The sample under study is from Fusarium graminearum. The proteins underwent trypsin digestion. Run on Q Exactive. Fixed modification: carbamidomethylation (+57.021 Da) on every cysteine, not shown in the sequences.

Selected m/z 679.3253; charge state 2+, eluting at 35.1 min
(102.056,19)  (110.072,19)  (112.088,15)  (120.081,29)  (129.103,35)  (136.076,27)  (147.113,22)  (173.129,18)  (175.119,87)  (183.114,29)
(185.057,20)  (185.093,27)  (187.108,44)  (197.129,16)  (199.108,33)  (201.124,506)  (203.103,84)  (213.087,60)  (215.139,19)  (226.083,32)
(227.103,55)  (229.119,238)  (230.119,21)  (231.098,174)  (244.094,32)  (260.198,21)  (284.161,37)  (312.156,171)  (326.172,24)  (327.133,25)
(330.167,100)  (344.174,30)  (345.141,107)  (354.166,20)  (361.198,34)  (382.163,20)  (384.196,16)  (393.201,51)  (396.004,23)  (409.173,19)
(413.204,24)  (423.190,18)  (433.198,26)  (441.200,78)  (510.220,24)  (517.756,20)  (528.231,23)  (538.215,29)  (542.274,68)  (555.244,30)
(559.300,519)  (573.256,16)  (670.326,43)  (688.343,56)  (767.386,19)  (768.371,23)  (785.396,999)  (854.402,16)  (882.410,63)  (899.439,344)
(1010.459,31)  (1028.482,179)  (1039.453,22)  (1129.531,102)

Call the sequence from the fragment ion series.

Neutral precursor mass: 1356.636 Da, from m/z 679.3253 at charge 2+.

y series, C-terminal end first, starting from the mass of water plus a proton (19.018):
y1 175.119: +156.101 = R
y2 361.198: +186.079 = W
y4 559.300: +198.102 = possibly P + T (order not shown)
y5 688.343: +129.043 = E
y6 785.396: +97.053 = P
y7 899.439: +114.043 = N
y8 1028.482: +129.043 = E
y9 1129.531: +101.049 = T
Remainder from the last y ion to MH+: 228.11 = possibly D + L/I, or E + V, or M + P (order not shown)

b series from the N-terminal end, starting value H+ (1.007):
b2 229.119: +228.112 = possibly D + L/I, or E + V, or M + P (order not shown)
b3 330.167: +101.048 = T
b5 573.256: +243.089 = possibly D + Q, or E + N, or G + W (order not shown)

These singly charged ions give only part of the sequence: <228.112>TENPE<198.102>WR.

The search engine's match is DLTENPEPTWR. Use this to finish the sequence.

DL weighs 228.111, for the gap of 228.112.
PT weighs 198.100, for the gap of 198.102.
Calculated mass 1356.631 Da; observed 1356.636 Da.

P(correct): 99%
Peak labels: 785.396 y6, 559.300 y4, 201.124 a2, 899.439 y7, 229.119 b2, 1028.482 y8, 231.098 int. TE, 312.156 b3-H2O, 345.141 int. TEN, 1129.531 y9, 330.167 b3, 175.119 y1, 203.103 int. TE-CO, 441.200 b4-H2O, 542.274 y4-NH3, 882.410 y7-NH3, 213.087 int. TE-H2O, 688.343 y5, 227.103 int. PE, 393.201 y6^2+, 361.198 y2, 199.108 int. PT, 244.094 int. EN, 226.083 int. EN-H2O, 555.244 b5-H2O, 344.174 y2-NH3, 327.133 int. TEN-H2O, 768.371 y6-NH3, 767.386 y6-H2O, 102.056 imm. E, 215.139 int. LT, 573.256 b5, 197.129 int. LT-H2O, 384.196 y6-H2O^2+, 112.088 imm. R-NH3